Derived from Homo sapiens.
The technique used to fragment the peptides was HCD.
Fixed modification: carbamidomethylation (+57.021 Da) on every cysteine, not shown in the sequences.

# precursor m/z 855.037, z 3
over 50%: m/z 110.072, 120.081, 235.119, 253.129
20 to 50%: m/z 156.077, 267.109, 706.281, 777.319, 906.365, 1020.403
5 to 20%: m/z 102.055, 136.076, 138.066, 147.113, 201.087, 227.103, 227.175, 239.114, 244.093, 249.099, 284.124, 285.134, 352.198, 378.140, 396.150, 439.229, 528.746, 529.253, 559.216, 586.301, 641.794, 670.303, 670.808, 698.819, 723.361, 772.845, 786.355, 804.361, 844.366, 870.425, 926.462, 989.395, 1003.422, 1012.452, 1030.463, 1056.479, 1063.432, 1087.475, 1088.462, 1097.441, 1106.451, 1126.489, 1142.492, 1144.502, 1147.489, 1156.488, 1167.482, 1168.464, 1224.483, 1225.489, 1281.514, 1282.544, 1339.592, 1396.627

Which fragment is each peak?
102.06 imm. E; 110.07 imm. H; 120.08 imm. F; 136.08 imm. Y; 138.07 y1-H2O; 156.08 y1; 201.09 int. AE; 227.10 int. PE; 235.12 y2-H2O; 239.11 a2; 244.09 int. EN; 249.10 b2-H2O; 253.13 y2; 267.11 b2; 284.12 int. GPE; 285.13 int. FH; 352.20 y3; 378.14 b3-H2O; 396.15 b3; 439.23 y4; 528.75 y9++; 559.22 b4; 586.30 y5; 641.79 y11++; 670.30 y12++; 670.81 y12++ iso1; 698.82 y13++; 706.28 b5; 723.36 y6; 777.32 b6; 870.43 y7; 906.37 b7; 989.40 b17++; 1020.40 b8; 1056.48 y9; 1097.44 b19-H2O++; 1106.45 b19++; 1147.49 b20-NH3++; 1167.48 b9; 1224.48 b10; 1225.49 b10 iso1; 1281.51 b11; 1339.59 y12; 1396.63 y13

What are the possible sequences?
HEEYFAENFGGPEGEFHFSVPH
Posterior probability: 99%